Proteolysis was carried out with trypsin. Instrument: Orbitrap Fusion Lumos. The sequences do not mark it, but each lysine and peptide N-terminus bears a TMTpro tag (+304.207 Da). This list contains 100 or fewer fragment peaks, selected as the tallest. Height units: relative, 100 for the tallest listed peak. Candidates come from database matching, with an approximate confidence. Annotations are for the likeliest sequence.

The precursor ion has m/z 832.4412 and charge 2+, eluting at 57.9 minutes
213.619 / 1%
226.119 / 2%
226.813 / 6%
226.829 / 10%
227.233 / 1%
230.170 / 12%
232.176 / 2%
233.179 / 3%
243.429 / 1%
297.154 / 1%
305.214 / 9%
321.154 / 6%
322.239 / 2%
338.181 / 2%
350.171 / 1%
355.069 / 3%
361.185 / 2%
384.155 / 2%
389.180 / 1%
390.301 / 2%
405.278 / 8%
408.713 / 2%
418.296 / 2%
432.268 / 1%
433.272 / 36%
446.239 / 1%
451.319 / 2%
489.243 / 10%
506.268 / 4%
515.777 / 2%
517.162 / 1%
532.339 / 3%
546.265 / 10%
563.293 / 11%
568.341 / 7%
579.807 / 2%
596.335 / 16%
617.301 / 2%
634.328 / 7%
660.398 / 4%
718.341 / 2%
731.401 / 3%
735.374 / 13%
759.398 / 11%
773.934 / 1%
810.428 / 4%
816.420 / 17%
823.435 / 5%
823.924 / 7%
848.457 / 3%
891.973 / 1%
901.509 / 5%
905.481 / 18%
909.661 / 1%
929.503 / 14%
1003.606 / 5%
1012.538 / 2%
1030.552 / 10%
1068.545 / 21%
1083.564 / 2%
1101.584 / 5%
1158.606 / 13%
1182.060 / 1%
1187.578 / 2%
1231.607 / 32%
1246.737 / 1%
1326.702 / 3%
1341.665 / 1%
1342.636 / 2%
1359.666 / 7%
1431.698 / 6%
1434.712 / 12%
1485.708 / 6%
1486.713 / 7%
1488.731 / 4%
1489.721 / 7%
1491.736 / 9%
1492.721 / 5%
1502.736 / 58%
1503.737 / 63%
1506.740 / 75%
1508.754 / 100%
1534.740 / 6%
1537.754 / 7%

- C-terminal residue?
  It is arginine (R).

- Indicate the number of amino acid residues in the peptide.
  12 amino acid residues.

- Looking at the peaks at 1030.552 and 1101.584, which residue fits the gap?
  The spacing of 71.032 matches alanine (A), whose residue mass is 71.037.

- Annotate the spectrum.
  226.119 = internal-AGP, 297.154 = internal-AGPA, 305.214 = whole tag, 321.154 = y2-NH3, 338.181 = y2, 384.155 = internal-YYG, 389.180 = internal-GPAY, 405.278 = a1, 433.272 = b1, 489.243 = y4-NH3, 506.268 = y4, 546.265 = y5-NH3, 563.293 = y5, 568.341 = a2, 596.335 = b2, 617.301 = y6-NH3, 634.328 = y6, 731.401 = a3, 735.374 = y7, 759.398 = b3, 816.420 = b4, 823.435 = p-H2O++, 823.924 = p-NH3++, 848.457 = y8, 901.509 = a5, 905.481 = y9, 929.503 = b5, 1012.538 = b6-H2O, 1030.552 = b6, 1068.545 = y10, 1101.584 = b7, 1158.606 = b8, 1231.607 = y11, 1326.702 = b10

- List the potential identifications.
  QYYGITAGPAYR 85%; alternatively QYYGLTAGPAYR 10%